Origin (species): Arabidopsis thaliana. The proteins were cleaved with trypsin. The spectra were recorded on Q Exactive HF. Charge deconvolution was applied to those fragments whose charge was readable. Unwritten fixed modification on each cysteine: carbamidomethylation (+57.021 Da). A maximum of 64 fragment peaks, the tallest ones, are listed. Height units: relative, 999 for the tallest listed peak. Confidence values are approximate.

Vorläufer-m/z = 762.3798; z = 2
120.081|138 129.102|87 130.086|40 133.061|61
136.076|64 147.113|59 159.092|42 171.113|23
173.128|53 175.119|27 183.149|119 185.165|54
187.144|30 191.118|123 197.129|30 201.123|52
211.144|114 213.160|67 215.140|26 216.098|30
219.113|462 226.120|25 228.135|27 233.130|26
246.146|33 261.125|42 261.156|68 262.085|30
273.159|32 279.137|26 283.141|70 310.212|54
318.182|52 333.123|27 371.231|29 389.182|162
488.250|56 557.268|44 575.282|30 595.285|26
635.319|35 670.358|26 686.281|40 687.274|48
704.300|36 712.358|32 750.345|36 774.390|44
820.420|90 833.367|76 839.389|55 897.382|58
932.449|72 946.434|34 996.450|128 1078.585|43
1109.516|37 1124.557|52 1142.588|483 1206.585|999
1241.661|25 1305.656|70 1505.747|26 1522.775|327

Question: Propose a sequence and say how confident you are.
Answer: {"FAVPLVM[Oxidation]DM[Oxidation]NINK": 0.99}

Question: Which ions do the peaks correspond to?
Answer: {"120.08": "F immonium", "129.10": "y1-H2O", "130.09": "y1-NH3", "147.11": "y1", "171.11": "int(AV)", "183.15": "int(PL-CO)", "185.17": "int(LV-CO)", "191.12": "a2", "197.13": "int(VP)", "211.14": "int(PL)", "213.16": "int(LV)", "219.11": "b2", "228.14": "int(NI)", "261.16": "y2", "262.09": "int(M[Oxidation]N)", "310.21": "int(VPL)", "318.18": "b3", "595.29": "y10-NH3++", "635.32": "y5", "750.35": "y6", "897.38": "y7", "932.45": "y8-CH4SO", "996.45": "y8", "1142.59": "y10-CH4SO", "1206.59": "y10", "1241.66": "y11-CH4SO", "1305.66": "y11"}

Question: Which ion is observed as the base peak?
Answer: Assignment for m/z 1206.585: y10, i.e. the last 10 residues (PLVMDMNINK), charge 1+.